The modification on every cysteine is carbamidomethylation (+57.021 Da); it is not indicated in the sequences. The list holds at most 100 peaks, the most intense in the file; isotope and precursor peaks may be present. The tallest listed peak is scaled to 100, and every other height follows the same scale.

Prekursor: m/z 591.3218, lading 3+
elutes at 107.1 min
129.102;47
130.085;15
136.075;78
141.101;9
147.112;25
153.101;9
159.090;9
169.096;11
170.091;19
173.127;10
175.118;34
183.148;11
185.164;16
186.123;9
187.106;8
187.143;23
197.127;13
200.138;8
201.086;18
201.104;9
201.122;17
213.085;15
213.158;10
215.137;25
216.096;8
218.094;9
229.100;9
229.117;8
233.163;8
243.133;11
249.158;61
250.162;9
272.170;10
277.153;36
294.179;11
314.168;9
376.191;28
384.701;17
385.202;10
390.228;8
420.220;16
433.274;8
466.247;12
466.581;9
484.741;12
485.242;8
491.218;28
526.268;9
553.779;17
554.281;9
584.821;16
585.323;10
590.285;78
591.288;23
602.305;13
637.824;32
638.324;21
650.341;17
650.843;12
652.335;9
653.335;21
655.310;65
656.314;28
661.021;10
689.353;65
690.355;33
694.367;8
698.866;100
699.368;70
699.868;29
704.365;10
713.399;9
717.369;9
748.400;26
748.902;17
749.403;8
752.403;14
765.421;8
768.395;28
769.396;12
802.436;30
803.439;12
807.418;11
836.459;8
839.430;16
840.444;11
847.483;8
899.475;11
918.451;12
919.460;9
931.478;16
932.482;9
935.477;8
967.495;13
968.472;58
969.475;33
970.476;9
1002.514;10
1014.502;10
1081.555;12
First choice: YIVPMIQVDGERVPR, secure, 99%
PTMs: none | Calculated mass: 1770.9451 Da | Mass error: -0.8 ppm | Explained intensity: 30% | Protein: alcohol dehydrogenase (NADP(+)) (AKR1A1, A0A671UXD9) | Position in protein: 332-346 | Measured neutral mass: 1770.944 Da
Peak assignments: Imm-Y (136.075), y1 (175.118), y3(2+) (186.123), a2 (249.158), a2+i (250.162), y2 (272.170), b2 (277.153), y12(3+) (466.247), y12(3+)+i (466.581), y10(2+) (584.821), y10(2+)+i (585.323), y11(2+) (650.341), y11(2+)+i (650.843), y12(2+) (698.866), y12(2+)+i (699.368), y12(2+)+2i (699.868), y6 (713.399), y13(2+) (748.400), y13(2+)+i (748.902), y13(2+)+2i (749.403)

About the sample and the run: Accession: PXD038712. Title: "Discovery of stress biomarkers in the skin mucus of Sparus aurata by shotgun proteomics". The sample was taken from Sparus aurata. The sample: material: skin mucus; treatment: hypoxia. The digest was prepared with trypsin. The peptides were measured on Q Exactive.